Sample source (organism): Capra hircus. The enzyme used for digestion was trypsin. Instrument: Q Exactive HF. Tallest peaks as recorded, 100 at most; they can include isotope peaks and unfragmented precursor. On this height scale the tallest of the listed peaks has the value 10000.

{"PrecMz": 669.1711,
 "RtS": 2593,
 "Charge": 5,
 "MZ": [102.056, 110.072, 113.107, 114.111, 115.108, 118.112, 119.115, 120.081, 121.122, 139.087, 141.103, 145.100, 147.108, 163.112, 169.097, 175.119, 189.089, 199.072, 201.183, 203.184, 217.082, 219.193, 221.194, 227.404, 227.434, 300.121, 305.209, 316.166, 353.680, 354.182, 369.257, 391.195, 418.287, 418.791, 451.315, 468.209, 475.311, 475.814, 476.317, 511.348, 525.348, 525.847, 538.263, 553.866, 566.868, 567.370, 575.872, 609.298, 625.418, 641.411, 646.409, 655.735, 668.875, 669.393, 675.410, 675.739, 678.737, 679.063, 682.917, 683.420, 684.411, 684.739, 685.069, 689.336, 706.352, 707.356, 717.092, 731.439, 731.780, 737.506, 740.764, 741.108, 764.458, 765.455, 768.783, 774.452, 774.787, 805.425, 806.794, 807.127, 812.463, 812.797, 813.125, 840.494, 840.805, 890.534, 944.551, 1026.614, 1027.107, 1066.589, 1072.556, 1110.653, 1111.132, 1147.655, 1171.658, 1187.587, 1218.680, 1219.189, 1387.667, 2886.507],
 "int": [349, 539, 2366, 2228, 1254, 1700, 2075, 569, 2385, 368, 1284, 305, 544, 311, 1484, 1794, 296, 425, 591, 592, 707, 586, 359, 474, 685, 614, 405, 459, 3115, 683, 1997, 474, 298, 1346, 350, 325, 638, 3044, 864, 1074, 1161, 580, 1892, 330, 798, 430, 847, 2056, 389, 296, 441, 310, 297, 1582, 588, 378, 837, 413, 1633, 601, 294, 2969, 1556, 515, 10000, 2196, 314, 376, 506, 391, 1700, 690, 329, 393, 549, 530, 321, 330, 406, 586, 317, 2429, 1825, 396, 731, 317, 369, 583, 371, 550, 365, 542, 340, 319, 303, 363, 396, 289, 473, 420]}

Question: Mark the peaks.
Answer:
175.119,y1
391.195,y3
538.263,y4
609.298,y5
706.352,y6
353.680,y6^2+
805.425,y7
689.336,y13^2+
737.506,b1
369.257,b1^2+
418.791,b2^2+
475.814,b3^2+
525.348,b4^2+
575.872,b5^2+
625.418,b6^2+
682.917,b7^2+
764.458,b8^2+
655.735,b12^3+
1026.614,b13^2+
684.739,b13^3+
717.092,b14^3+
1110.653,b15^2+
740.764,b15^3+
774.452,b16^3+
1218.680,b17^2+
812.797,b17^3+
1187.587,y22-18^2+
566.868,b5-18^2+
890.534,b10-17^2+
141.103,int PA-28
169.097,int PA
189.089,int TD-28
199.072,int TD-18
217.082,int TD
316.166,int PAF
102.056,E immonium
113.107,reporter ion
114.111,reporter ion
115.108,reporter ion
118.112,reporter ion
119.115,reporter ion
121.122,reporter ion
354.182,y6^2+ isotope
476.317,b3^2+ isotope
525.847,b4^2+ isotope
567.370,b5-18^2+ isotope
683.420,b7^2+ isotope
685.069,b13^3+ isotope
707.356,y6 isotope
774.787,b16^3+ isotope
813.125,b17^3+ isotope
1027.107,b13^2+ isotope
1219.189,b17^2+ isotope

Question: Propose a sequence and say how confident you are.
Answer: (itraq8)-K(itraq8)VNVTVDYIRPASPATDTVPAFSER
Estimated confidence: secure
Not ruled out: n/a

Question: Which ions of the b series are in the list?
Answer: b1, b2, b3, b4, b5, b6, b7, b8, b12, b13, b14, b15, b16 and b17.

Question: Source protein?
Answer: Staphylococcal nuclease domain-containing protein (SND1, A0A452FU71), residues 414 to 438; the same sequence is also encoded elsewhere (other genes: 6).

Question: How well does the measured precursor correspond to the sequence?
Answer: Calculated m/z 669.1721 implies an error of -1.5 ppm.

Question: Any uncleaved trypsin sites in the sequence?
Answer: Yes: after K1 (1 in all).